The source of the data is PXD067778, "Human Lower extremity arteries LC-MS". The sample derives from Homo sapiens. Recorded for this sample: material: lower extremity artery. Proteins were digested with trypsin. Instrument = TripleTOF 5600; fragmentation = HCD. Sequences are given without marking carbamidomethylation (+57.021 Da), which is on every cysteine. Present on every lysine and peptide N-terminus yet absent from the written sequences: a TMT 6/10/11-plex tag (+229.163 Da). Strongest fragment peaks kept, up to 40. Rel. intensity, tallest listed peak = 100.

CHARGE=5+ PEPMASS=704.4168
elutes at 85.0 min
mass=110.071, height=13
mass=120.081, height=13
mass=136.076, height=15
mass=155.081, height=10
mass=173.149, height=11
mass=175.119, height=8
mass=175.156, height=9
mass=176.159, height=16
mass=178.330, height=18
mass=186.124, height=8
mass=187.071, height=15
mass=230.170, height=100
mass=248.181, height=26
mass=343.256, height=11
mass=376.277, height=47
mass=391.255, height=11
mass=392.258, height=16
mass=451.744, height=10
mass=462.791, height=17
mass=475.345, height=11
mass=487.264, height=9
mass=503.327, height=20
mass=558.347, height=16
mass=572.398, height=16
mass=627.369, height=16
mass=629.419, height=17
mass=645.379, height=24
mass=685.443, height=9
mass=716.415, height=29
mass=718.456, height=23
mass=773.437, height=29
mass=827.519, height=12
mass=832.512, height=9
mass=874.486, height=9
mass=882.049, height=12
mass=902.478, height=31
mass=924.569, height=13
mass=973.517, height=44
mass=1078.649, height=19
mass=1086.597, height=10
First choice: LTNSAGEAIETLNVIVLDKPGPPTGPVK
Assignment confidence: 0.99
Runners-up: none close
Modified residues: only the fixed ones
Molecular formula: C150[13C]12H272N35[15N]3O47
Theoretical neutral mass: 3517.0376 Da
Error: +2.9 ppm
Bonds covered: 18 of 27
Measured neutral mass: 3517.048 Da
Order not fixed by the main ion series: T2-N3, E10-I15, L17-D18, P20-G21, P23-T24
Assignments:
mz,ion
155.081,PG internal
187.071,GE internal
230.170,intact tag
343.256,b_1
376.277,y_1
462.791,y_7(2+)
475.345,y_2
558.347,b_3
572.398,y_3
627.369,b_4-H2O
629.419,y_4
645.379,b_4
685.443,VLDK internal
716.415,b_5
718.456,y_10(2+)
773.437,b_6
827.519,y_6
832.512,y_12(2+)
874.486,a_7
882.049,y_13(2+)
902.478,b_7
924.569,y_7
973.517,b_8
1078.649,y_9
1086.597,b_9